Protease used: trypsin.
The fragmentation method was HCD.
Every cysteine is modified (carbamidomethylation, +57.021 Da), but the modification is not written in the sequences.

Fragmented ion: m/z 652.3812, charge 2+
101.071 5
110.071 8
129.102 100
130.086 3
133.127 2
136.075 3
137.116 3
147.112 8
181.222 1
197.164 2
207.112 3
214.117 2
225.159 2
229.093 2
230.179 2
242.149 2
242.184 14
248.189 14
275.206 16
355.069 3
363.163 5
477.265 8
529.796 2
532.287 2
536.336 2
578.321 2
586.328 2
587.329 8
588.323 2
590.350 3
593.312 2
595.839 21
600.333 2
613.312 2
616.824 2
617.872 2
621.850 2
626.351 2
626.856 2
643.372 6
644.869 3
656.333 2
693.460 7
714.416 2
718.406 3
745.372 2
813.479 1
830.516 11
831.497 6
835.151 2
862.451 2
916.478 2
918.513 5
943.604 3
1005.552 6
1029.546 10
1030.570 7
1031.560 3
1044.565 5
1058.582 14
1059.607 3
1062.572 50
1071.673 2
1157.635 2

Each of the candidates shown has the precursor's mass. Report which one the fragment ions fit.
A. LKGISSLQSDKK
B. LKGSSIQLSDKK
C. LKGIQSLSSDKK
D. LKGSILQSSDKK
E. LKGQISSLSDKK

Final answer: B, LKGSSIQLSDKK.

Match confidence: 0.99
Fragment annotation: 129.102 y1-H2O, 1062.572 y10, 595.839 y11²⁺, 275.206 y2, 242.184 b2, 1029.546 b10, 477.265 y4, 587.329 y11-NH3²⁺, 147.112 y1, 643.372 prec-H2O²⁺, 831.497 y7, 1005.552 y9, 1044.565 y10-H2O, 918.513 y8, 101.071 imm Q, 718.406 y6, 590.350 y5, 130.086 y1-NH3, 225.159 b2-NH3, 714.416 b7, 242.149 internal-IQ, 1157.635 b11, 813.479 y7-H2O